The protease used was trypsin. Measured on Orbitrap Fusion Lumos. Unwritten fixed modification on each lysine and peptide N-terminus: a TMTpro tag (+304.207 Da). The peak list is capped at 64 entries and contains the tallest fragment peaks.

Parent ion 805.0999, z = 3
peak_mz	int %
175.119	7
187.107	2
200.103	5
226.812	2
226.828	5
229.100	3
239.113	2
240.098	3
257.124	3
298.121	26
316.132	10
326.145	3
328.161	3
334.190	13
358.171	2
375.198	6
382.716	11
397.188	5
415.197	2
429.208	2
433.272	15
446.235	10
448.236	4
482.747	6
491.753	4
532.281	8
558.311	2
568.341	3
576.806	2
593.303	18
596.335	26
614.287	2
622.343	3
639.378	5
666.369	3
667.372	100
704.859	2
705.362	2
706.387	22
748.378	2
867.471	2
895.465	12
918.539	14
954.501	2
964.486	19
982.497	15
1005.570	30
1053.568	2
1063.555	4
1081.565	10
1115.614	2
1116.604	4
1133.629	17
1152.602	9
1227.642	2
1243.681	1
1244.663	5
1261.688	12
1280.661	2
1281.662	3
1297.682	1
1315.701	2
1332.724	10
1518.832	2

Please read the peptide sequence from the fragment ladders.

Neutral mass 2412.278 Da (precursor m/z 805.0999, 3+).

y series, read from the C-terminus, starting from water plus a proton (19.018):
y1 175.119: +156.101 = R
y3 375.198: +200.079 = perhaps A + E, or C + P (order unknown)
y4 446.235: +71.037 = A
y5 593.303: +147.068 = F
y6 706.387: +113.084 = L/I
y8 918.539: +212.152 = perhaps L/I + V (order unknown)
y9 1005.570: +87.031 = S
y10 1133.629: +128.059 = Q
y11 1261.688: +128.059 = Q
y12 1332.724: +71.036 = A
y14 1518.832: +186.108 = perhaps S + V (order unknown)
Final y -> MH+: 894.45 = an open gap

For the b series, read from the N-terminus and start from a proton (1.007):
b1 433.272: +432.265 = Q with the terminal +304.21
b2 596.335: +163.063 = Y
b3 667.372: +71.037 = A
b5 895.465: +228.093 = perhaps D + L/I, or E + V, or M + P, or N + N (order unknown)
b6 982.497: +87.032 = S
b7 1081.565: +99.068 = V
b8 1152.602: +71.037 = A
b9 1280.661: +128.059 = Q

Partial sequence: QYA<228.093>SVAQQS<212.152>LFA<200.079>R. Read L as L or I.

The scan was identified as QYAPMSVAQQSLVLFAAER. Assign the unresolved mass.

228.093: PM, 228.093 by calculation
212.152: LV, 212.152 by calculation
200.079: AE, 200.080 by calculation
Its calculated mass is 2412.280 Da, and the precursor gives 2412.278.

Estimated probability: 0.99
Annotated peaks: y_1 (175.119) | internal-SV (187.107) | internal-AQ (200.103) | internal-PM (229.100) | internal-QQ (257.124) | internal-PMS-H2O (298.121) | internal-PMS (316.132) | internal-AQQ (328.161) | y_3-NH3 (358.171) | y_3 (375.198) | internal-PMSV (415.197) | y_4-NH3 (429.208) | b_1 (433.272) | y_4 (446.235) | y_10-H2O²⁺ (558.311) | a_2 (568.341) | y_5 (593.303) | b_2 (596.335) | y_11-H2O²⁺ (622.343) | a_3 (639.378) | b_3 (667.372) | y_6 (706.387) | a_5 (867.471) | b_5 (895.465) | y_8 (918.539) | a_6 (954.501) | b_6-H2O (964.486) | b_6 (982.497) | y_9 (1005.570) | a_7 (1053.568) | b_7-H2O (1063.555) | b_7 (1081.565) | y_10-H2O (1115.614) | y_10-NH3 (1116.604) | y_10 (1133.629) | b_8 (1152.602) | y_11-H2O (1243.681) | y_11-NH3 (1244.663) | y_11 (1261.688) | b_9 (1280.661) | b_9+i (1281.662) | y_12-NH3 (1315.701) | y_12 (1332.724) | y_14 (1518.832)